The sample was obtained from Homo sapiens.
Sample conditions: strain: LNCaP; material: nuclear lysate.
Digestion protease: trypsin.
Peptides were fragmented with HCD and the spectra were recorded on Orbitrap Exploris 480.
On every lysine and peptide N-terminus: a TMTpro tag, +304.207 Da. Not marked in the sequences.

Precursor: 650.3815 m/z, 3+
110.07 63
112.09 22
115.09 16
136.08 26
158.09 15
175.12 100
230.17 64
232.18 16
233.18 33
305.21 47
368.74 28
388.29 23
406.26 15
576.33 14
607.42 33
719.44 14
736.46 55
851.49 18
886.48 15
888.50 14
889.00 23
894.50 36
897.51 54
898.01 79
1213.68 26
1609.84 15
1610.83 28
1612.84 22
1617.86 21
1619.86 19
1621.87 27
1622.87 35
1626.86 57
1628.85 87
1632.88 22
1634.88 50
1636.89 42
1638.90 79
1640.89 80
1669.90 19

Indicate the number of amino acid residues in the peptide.
It has 8 residues.

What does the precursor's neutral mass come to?
In daltons, 1948.123, from (m/z − 1.00728) × 3.

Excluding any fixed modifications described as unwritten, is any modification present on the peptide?
The answer is no.

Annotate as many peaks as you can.
R-NH3 immonium at 112.09; y1-NH3+ at 158.09; y1+ at 175.12; whole tag at 305.21; y3++ at 368.74; b1+ at 406.26; y2+ at 607.42; y3-NH3+ at 719.44; y3+ at 736.46; y4+ at 851.49; b5+ at 1213.68

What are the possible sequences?
1. TMKEDEKR	high, 99%